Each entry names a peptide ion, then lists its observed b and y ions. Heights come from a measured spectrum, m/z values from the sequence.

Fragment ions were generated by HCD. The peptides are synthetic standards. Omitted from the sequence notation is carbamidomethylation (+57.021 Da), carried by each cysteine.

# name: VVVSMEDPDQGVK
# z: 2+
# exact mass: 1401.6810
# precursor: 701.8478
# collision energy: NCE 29
peak	m/z	RelativeIntensity [%]	label
1	1204.5514	75.0	y11
2	1105.4830	100.0	y10
3	1018.4510	37.0	y9
4	887.4105	45.0	y8
5	758.3679	36.0	y7
6	645.3276	2.0	b6
7	643.3409	65.0	y6
8	602.7794	9.0	y11++
9	509.7291	8.0	y9++
10	431.2613	11.0	y4
11	385.2445	9.0	b4
12	303.2027	2.0	y3
13	298.2125	18.0	b3
14	199.1441	95.0	b2
15	147.1128	4.0	y1
END

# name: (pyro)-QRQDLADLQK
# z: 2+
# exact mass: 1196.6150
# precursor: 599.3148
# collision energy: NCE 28
peak	m/z	RelativeIntensity [%]	label
1	1051.5167	40.0	b9
2	930.4891	3.0	y8
3	923.4581	41.0	b8
4	810.3741	100.0	b7
5	802.4305	2.0	y7
6	695.3471	15.0	b6
7	687.4036	8.0	y6
8	624.3100	10.0	b5
9	574.3195	5.0	y5
10	511.2259	18.0	b4
11	503.2824	6.0	y4
12	462.2327	2.0	b8++
13	405.6907	7.0	b7++
14	388.2554	29.0	y3
15	348.1772	3.0	b6++
16	312.6586	1.0	b5++
17	275.1714	12.0	y2
18	268.1404	6.0	b2
19	147.1128	26.0	y1
END

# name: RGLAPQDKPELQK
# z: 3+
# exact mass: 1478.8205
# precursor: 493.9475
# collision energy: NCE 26
peak	m/z	RelativeIntensity [%]	label
1	985.5313	2.0	y8
2	866.4843	8.0	b8
3	857.4727	16.0	y7
4	742.4457	7.0	y6
5	738.3893	50.0	b7
6	667.3647	25.0	b12++
7	662.3670	3.0	y12++
8	623.3624	30.0	b6
9	614.3508	92.0	y5
10	603.3355	31.0	b11++
11	546.7935	23.0	b10++
12	541.7957	14.0	y9++
13	517.2980	3.0	y4
14	495.3038	5.0	b5
15	493.2693	2.0	y8++
16	482.2722	5.0	b9++
17	433.7458	3.0	b8++
18	429.2400	6.0	y7++
19	398.2510	100.0	b4
20	388.2554	11.0	y3
21	371.7265	21.0	y6++
22	327.2139	7.0	b3
23	312.1848	5.0	b6++
24	307.6790	10.0	y5++
25	275.1714	6.0	y2
26	248.1555	4.0	b5++
27	147.1128	29.0	y1
END

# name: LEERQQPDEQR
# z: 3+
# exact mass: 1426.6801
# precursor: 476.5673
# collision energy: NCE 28
peak	m/z	RelativeIntensity [%]	label
1	784.3948	13.0	b6
2	657.8053	100.0	y10++
3	656.3362	11.0	b5
4	644.2998	65.0	y5
5	593.2840	96.0	y9++
6	547.2471	13.0	y4
7	528.7627	10.0	y8++
8	528.2776	4.0	b4
9	441.2274	2.0	b7++
10	432.2201	22.0	y3
11	392.7010	5.0	b6++
12	328.6718	4.0	b5++
13	322.6536	21.0	y5++
14	303.1775	16.0	y2
15	243.1339	18.0	b2
16	175.1190	5.0	y1
END

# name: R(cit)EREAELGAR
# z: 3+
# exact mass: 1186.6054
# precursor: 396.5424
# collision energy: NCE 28
peak	m/z	RelativeIntensity [%]	label
1	772.3584	28.0	b6
2	643.3158	22.0	b5
3	616.3413	8.0	y6
4	572.2787	33.0	b4
5	545.3042	38.0	y5
6	443.2361	6.0	b3
7	416.2616	66.0	y4
8	303.1775	100.0	y3
9	246.1561	7.0	y2
10	175.1190	41.0	y1
END

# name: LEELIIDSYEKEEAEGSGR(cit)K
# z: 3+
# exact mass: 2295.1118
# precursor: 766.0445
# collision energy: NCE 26
peak	m/z	RelativeIntensity [%]	label
1	1220.5753	2.0	y11
2	1092.0211	17.0	y19++
3	1075.5104	1.0	b19++
4	1027.4999	88.0	y18++
5	996.9678	3.0	b18++
6	962.9786	37.0	y17++
7	913.4877	2.0	b8
8	906.4365	65.0	y16++
9	849.8945	100.0	y15++
10	834.3952	5.0	y8
11	831.9091	2.0	b14++
12	826.4557	2.0	b7
13	796.3905	3.0	b13++
14	793.3525	37.0	y14++
15	735.8390	17.0	y13++
16	731.8692	2.0	b12++
17	711.4287	6.0	b6
18	705.3526	12.0	y7
19	692.3230	5.0	y12++
20	634.3155	9.0	y6
21	610.7913	3.0	y11++
22	598.3447	22.0	b5
23	546.2700	4.0	y10++
24	505.2729	14.0	y5
25	485.2606	44.0	b4
26	448.2514	3.0	y4
27	372.1765	51.0	b3
28	361.2194	3.0	y3
29	243.1339	88.0	b2
30	147.1128	5.0	y1
END

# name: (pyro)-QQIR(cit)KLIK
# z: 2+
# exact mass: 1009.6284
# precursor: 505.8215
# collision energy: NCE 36
peak	m/z	RelativeIntensity [%]	label
1	864.5302	2.0	b7
2	771.5451	5.0	y6
3	751.4461	14.0	b6
4	658.4610	11.0	y5
5	638.3621	4.0	b5
6	510.2671	3.0	b4
7	501.3759	82.0	y4
8	386.2762	3.0	y6++
9	373.2809	35.0	y3
10	353.1819	31.0	b3
11	260.1969	44.0	y2
12	240.0979	65.0	b2
13	147.1128	100.0	y1
END

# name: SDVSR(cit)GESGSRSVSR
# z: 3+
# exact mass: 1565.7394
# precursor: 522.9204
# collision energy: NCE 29
peak	m/z	RelativeIntensity [%]	label
1	740.3610	3.0	y14++
2	682.8475	29.0	y13++
3	633.3133	99.0	y12++
4	589.7972	22.0	y11++
5	511.2547	100.0	y10++
6	482.7440	6.0	y9++
7	418.2227	11.0	y8++
8	389.1667	6.0	b4
9	302.1347	12.0	b3
10	203.0663	23.0	b2
END

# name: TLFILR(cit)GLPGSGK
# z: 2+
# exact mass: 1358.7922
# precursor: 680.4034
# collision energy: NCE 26
peak	m/z	RelativeIntensity [%]	label
1	1145.6677	16.0	y11
2	998.5993	18.0	y10
3	915.5662	4.0	b8
4	885.5153	36.0	y9
5	802.4822	3.0	b7
6	772.4312	28.0	y8
7	745.4607	3.0	b6
8	629.8795	1.0	y12++
9	615.3461	85.0	y7
10	588.3755	18.0	b5
11	573.3375	23.0	y11++
12	558.3246	10.0	y6
13	499.8033	5.0	y10++
14	475.2915	37.0	b4
15	445.2405	100.0	y5
16	443.2613	9.0	y9++
17	362.2074	61.0	b3
18	348.1878	4.0	y4
19	291.1663	3.0	y3
20	215.1390	40.0	b2
21	204.1343	6.0	y2
22	147.1128	1.0	y1
END

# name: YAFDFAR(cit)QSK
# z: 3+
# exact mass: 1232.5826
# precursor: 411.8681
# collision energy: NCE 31
peak	m/z	RelativeIntensity [%]	label
1	872.3937	4.0	b7
2	852.4210	100.0	y7
3	737.3940	53.0	y6
4	590.3256	40.0	y5
5	535.7669	10.0	y9++
6	519.2885	3.0	y4
7	500.2484	37.0	y8++
8	426.7141	39.0	y7++
9	369.2007	40.0	y6++
10	235.1077	42.0	b2
11	234.1448	26.0	y2
12	147.1128	24.0	y1
END